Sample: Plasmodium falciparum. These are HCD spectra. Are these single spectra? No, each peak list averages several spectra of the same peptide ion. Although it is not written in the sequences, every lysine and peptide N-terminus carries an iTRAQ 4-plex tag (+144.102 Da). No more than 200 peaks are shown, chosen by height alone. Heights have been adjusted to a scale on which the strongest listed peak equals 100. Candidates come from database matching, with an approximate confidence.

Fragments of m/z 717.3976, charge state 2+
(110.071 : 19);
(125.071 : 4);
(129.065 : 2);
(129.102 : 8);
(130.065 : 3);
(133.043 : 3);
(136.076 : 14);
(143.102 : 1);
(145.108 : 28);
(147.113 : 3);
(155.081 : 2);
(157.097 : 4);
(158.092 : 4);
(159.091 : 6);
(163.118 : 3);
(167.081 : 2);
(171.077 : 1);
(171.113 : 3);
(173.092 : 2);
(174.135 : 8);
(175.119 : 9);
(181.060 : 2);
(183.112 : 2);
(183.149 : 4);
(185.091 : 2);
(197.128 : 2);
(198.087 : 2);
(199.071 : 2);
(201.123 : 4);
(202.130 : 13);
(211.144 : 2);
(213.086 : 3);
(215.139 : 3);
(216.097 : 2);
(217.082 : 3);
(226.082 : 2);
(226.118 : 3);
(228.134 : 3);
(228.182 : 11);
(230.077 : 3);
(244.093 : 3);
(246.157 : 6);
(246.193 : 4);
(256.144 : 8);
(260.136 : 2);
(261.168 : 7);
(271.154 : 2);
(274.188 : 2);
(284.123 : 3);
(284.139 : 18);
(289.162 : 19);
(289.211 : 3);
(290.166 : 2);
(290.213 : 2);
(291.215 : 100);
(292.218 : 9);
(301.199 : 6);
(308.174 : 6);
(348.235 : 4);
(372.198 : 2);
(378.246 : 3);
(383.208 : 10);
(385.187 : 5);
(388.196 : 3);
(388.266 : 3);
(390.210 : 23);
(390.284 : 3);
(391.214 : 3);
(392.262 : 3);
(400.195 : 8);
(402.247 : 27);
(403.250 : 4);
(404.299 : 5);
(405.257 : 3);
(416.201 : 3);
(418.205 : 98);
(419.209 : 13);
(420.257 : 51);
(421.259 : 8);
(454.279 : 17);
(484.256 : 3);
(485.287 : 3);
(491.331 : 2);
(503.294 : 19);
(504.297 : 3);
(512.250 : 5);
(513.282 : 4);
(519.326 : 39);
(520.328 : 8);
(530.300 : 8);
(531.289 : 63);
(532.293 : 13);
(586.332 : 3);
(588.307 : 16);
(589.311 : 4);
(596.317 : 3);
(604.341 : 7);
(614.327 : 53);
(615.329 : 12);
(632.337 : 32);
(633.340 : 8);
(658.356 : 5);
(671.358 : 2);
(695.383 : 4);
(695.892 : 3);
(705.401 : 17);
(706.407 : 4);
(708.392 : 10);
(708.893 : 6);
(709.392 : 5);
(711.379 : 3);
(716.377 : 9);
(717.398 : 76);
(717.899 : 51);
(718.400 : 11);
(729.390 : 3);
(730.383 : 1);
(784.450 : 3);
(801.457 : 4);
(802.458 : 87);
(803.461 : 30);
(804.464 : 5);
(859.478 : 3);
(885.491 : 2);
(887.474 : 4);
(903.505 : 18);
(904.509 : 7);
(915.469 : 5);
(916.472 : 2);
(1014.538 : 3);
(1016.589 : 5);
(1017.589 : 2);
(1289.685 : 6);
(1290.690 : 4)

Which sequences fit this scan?
1. GSELTPWVEK - very high, 99%

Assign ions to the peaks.
145.108 (cleaved tag), 159.091 (immonium W), 174.135 (a1), 197.128 (int(LT-H2O)), 199.071 (int(SE-H2O)), 202.130 (b1), 215.139 (int(LT)), 217.082 (int(SE)), 256.144 (int(PW-CO)), 261.168 (a2), 271.154 (b2-H2O), 274.188 (y1-NH3), 284.139 (int(PW)), 289.162 (b2), 290.166 (b2 isotope), 291.215 (y1), 292.218 (y1 isotope), 383.208 (int(PWV)), 385.187 (int(TPW)), 390.210 (a3), 391.214 (a3 isotope), 400.195 (b3-H2O), 402.247 (y2-H2O), 403.250 (y2-H2O isotope), 418.205 (b3), 419.209 (b3 isotope), 420.257 (y2), 421.259 (y2 isotope), 484.256 (int(TPWV)), 503.294 (a4), 504.297 (a4 isotope), 512.250 (int(PWVE)), 513.282 (b4-H2O), 519.326 (y3), 520.328 (y3 isotope), 531.289 (b4), 532.293 (b4 isotope), 604.341 (a5), 614.327 (b5-H2O), 615.329 (b5-H2O isotope), 632.337 (b5), 633.340 (b5 isotope), 705.401 (y4), 706.407 (y4 isotope), 708.392 (p-H2O++), 708.893 (p-H2O++ isotope), 709.392 (p-H2O++ 2nd isotope), 711.379 (b6-H2O), 717.398 (p++), 717.899 (p++ isotope), 718.400 (p++ 2nd isotope), 729.390 (b6), 730.383 (b6 isotope), 784.450 (y5-H2O), 802.458 (y5), 803.461 (y5 isotope), 804.464 (y5 2nd isotope), 885.491 (y6-H2O), 887.474 (a7), 903.505 (y6), 904.509 (y6 isotope), 915.469 (b7), 916.472 (b7 isotope), 1014.538 (b8), 1016.589 (y7), 1017.589 (y7 isotope)

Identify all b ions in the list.
b1, b2, b3, b4, b5, b6, b7 and b8.

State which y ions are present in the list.
y1, y2, y3, y4, y5, y6 and y7.

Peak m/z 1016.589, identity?
The ion at m/z 1016.589 is y7, corresponding to the last 7 residues (LTPWVEK), charge 1+.